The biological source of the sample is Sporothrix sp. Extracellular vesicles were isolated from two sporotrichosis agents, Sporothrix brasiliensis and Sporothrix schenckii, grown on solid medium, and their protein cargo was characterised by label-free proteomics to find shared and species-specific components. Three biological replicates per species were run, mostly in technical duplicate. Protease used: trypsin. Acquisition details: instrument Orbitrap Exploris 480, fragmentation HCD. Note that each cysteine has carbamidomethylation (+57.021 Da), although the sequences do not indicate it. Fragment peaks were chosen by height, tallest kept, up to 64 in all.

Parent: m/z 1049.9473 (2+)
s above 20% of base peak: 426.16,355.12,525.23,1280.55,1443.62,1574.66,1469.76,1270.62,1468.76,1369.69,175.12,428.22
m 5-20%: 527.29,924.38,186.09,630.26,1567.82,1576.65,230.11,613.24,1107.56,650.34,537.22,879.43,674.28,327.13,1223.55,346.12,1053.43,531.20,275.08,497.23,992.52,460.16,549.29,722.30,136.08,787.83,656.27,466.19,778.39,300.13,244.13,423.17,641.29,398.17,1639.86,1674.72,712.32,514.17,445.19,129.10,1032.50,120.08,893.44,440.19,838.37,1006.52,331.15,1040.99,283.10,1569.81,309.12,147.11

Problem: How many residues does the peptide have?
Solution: It has 19 residues.

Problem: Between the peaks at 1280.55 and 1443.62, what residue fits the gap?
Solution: The difference is 163.07, which corresponds to tyrosine (Y), residue mass 163.06.

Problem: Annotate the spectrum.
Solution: 175.12 y1, 466.19 y3, 537.22 y4, 674.28 y5, 924.38 y7, 1053.43 y8, 1280.55 y11, 1443.62 y12, 722.30 y12^2, 1574.66 y13, 787.83 y13^2, 355.12 b4, 426.16 b5, 525.23 b6, 656.27 b7, 327.13 a4, 398.17 a5, 136.08 Y immonium

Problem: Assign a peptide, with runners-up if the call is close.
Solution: [Gln->pyro-Glu]-QGDAAVMYGGLESYHAMCR
Reliability: firm
Not ruled out: none close